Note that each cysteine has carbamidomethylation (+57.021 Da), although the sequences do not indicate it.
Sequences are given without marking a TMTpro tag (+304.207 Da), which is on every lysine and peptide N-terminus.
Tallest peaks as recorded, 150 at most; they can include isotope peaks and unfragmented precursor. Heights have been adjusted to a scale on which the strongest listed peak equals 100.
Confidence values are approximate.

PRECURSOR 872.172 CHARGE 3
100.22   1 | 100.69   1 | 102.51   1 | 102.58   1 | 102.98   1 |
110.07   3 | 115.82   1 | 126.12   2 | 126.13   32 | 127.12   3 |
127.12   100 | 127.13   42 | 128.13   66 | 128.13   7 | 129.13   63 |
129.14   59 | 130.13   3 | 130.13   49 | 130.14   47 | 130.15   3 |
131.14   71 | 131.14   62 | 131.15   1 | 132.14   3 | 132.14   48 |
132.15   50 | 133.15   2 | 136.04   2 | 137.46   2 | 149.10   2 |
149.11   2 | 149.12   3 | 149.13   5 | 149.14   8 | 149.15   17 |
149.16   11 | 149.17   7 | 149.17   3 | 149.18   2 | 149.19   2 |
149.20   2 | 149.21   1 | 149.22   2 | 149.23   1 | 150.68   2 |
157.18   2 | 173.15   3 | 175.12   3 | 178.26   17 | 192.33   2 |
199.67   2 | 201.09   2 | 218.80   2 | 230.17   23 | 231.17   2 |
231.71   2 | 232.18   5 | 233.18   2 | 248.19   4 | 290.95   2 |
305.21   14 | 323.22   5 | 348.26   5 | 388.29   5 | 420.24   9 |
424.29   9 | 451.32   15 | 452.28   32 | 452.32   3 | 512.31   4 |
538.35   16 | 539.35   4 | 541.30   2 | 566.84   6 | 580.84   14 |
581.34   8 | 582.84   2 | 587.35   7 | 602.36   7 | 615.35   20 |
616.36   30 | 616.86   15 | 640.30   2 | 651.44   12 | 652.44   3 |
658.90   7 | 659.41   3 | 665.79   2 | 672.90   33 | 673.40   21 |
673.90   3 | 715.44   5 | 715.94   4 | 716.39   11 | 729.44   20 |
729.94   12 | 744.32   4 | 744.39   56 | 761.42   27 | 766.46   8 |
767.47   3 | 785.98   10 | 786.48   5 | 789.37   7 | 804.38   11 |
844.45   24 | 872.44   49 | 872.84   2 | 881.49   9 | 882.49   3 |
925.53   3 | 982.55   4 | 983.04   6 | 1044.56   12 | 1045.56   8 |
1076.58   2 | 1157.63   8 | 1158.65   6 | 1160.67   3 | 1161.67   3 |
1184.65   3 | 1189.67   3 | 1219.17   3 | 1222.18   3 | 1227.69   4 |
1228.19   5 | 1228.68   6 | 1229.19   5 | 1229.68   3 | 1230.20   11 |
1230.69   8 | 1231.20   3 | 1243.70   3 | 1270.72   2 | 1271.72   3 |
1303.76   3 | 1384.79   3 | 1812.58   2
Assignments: 127.12 -> reporter, 131.14 -> reporter, 128.13 -> reporter, 129.13 -> reporter, 131.14 -> reporter, 129.14 -> reporter, 132.15 -> reporter, 130.13 -> reporter, 132.14 -> reporter, 130.14 -> reporter, 127.13 -> reporter, 672.90 -> b7++, 126.13 -> reporter, 616.36 -> b6++, 673.40 -> b7++ isotope, 729.44 -> b8++, 538.35 -> y2+, 616.86 -> b6++ isotope, 451.32 -> y1+, 580.84 -> b5++, 305.21 -> tag ion, 1044.56 -> y6+, 651.44 -> y3+, 729.94 -> b8++ isotope, 785.98 -> b9++, 420.24 -> b1+, 881.49 -> y5+, 581.34 -> b5++ isotope, 766.46 -> y4+, 1045.56 -> y6+ isotope, 1157.63 -> y7+, 128.13 -> reporter, 1158.65 -> y7+ isotope, 983.04 -> b12++ isotope, 786.48 -> b9++ isotope, 982.55 -> b12++, 512.31 -> b4++, 539.35 -> y2+ isotope, 1160.67 -> b5+, 1271.72 -> y8+ isotope, 127.12 -> reporter, 767.47 -> y4+ isotope, 130.15 -> reporter, 132.14 -> reporter, 882.49 -> y5+ isotope, 130.13 -> reporter, 673.90 -> b7++ 2nd isotope, 1161.67 -> b5+ isotope, 110.07 -> Imm-H, 452.32 -> y1+ isotope, 652.44 -> y3+ isotope, 133.15 -> reporter, 1270.72 -> y8+, 126.12 -> reporter, 131.15 -> reporter
Plausible peptides: {"DNGKHALIIYDDLSK": "99%"}
Modifications: only the fixed ones
Calculated monoisotopic mass: 2613.4948 Da
Matched intensity: 66%
Bond coverage: 12 of 14
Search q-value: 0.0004
Source protein: ATP synthase F(1) complex subunit alpha, mitochondrial (Atp5f1a, Q03265)
Organism: Mus musculus
Precursor neutral mass: 2613.494 Da

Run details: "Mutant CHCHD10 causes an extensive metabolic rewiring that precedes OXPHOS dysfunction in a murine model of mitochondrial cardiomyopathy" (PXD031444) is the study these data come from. In terms of species, the sample is from Mus musculus. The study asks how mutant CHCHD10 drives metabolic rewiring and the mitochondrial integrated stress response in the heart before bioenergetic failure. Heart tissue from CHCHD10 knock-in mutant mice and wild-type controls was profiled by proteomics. Experimental condition: material: heart. The digest was prepared with trypsin. Instrument = Orbitrap Fusion Lumos; fragmentation = HCD.